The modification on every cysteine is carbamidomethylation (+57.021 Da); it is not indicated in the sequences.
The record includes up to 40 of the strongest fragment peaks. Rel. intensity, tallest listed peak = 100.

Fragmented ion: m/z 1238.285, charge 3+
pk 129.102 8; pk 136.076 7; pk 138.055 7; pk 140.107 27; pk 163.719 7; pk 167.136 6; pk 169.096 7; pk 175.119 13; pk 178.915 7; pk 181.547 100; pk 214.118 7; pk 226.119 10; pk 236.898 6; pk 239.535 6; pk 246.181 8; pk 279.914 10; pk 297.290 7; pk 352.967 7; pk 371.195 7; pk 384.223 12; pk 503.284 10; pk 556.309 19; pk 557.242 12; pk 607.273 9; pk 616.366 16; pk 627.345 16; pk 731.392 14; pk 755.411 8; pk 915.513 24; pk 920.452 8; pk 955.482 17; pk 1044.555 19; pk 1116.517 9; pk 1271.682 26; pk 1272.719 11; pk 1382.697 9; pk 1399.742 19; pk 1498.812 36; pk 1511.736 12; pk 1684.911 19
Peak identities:
246.181  y2
503.284  y4
616.366  y5
731.392  y6
915.513  y7
1044.555  y8
1271.682  y10
1399.742  y11
1498.812  y12
1684.911  y14
556.309  b5
627.345  b6
755.411  b7
955.482  b9
129.102  y1-H2O
226.119  b3-H2O
371.195  int(LQE)
384.223  int(AQK(prop))
Leading candidate: TAAQK(prop)AQEACGPLEMDSALSVVQNLEK(prop)DLQEVK
Assignment confidence: 0.90
Close rivals: nothing close
Monoisotopic mass: 3711.8335 Da
Intensity explained: 49%
Cleavages seen: 14 of 32
Protein: Talin-1 (TLN1, Q9Y490)
Protein positions: 1036-1068
Measured neutral mass: 3711.833 Da

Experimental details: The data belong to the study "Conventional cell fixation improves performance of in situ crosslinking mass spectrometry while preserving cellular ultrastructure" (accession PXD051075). Species listed for the study: Escherichia coli and Homo sapiens. Conditions of this sample: strain: A549; material: cells; treatment: 4% formaldehyde fixation; dose: 1 mM labeling reagent; time: 30 min labeling; medium: Ham's F-12K with 10% FBS. Enzyme used for proteolysis: trypsin. Which instrument and fragmentation? Orbitrap Eclipse and HCD.